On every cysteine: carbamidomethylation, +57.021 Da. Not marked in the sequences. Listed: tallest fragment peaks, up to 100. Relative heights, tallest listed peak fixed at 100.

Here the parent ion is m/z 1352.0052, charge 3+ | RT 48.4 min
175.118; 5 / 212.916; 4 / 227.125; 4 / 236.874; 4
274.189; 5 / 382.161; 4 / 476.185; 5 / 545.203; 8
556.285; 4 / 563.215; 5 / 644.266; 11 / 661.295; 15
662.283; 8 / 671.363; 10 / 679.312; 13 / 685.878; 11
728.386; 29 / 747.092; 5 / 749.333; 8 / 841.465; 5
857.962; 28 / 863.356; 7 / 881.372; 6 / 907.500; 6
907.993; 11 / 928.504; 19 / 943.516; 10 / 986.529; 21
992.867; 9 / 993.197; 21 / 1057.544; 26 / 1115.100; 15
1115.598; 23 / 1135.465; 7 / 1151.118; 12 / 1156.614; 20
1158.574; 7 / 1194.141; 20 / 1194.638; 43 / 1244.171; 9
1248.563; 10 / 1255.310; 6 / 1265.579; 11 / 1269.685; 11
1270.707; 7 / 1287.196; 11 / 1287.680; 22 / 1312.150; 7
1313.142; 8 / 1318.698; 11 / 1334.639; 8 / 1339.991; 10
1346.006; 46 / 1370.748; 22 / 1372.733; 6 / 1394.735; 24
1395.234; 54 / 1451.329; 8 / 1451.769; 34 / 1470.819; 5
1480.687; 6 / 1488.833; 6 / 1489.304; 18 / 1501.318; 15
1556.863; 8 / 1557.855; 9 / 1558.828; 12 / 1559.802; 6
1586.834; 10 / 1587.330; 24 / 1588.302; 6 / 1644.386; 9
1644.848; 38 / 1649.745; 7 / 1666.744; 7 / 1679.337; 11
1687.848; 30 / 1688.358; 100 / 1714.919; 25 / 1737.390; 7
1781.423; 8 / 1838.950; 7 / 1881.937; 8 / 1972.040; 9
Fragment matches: [(175.118, "y1+"), (274.189, "y2+"), (671.363, "y5+"), (728.386, "y6+"), (841.465, "y7+"), (928.504, "y8+"), (1057.544, "y9+"), (1156.614, "y10+"), (1269.685, "y11+"), (1370.748, "y12+"), (685.878, "y12++"), (1556.863, "y14+"), (1714.919, "y16+"), (857.962, "y16++"), (907.500, "y17++"), (1972.040, "y19+"), (986.529, "y19++"), (1115.100, "y22++"), (1194.141, "y24++"), (1287.196, "y26++"), (1395.234, "y28++"), (1451.769, "y29++"), (1501.318, "y30++"), (1558.828, "y31++"), (1587.330, "y32++"), (1644.848, "y33++"), (1688.358, "y34++"), (1781.423, "y36++"), (1881.937, "y38++"), (679.312, "b6+"), (881.372, "b8+"), (1265.579, "b12+"), (1679.337, "y34-H2O++"), (476.185, "b4-NH3+"), (563.215, "b5-NH3+"), (661.295, "b6-H2O+"), (662.283, "b6-NH3+"), (863.356, "b8-H2O+"), (1135.465, "b11-NH3+"), (1649.745, "b16-H2O+"), (1346.006, "precursor-H2O+++"), (1115.598, "y22++ M+1"), (1194.638, "y24++ M+1"), (1557.855, "y14+ M+1")]
Proposed peptides:
1) QYSNSVSN[+0.9840]GDVISQ[+0.9840]SVSAGTVSAVGTSVTLVESLGPHYVR: good, 95%
Elemental formula: C173H277N47O65 | Calculated monoisotopic mass: 4052.9815 Da | Intensity explained: 69% | Backbone bonds with an ion: 26 of 39 | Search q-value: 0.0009 | From protein: non-specific serine/threonine protein kinase (spk1, A0A0D8FWM5) | Location: 540-579 | Order not fixed by the main ion series: Q1-Y2, S3-N4, S5-V6, S13-Q14, S15-V16, S17-A18, G19-V21, S22-A23, G25-T26, S27-V28, P36-Y38

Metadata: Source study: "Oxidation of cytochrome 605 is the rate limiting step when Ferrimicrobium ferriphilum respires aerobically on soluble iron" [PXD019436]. The specimen is from Ferrimicrobium acidiphilum DSM 19497. Experimental condition: strain: DSM 19497; material: cells. The peptides result from digestion with trypsin. The peptide ions were fragmented by HCD; the mass spectrometer was Orbitrap Fusion.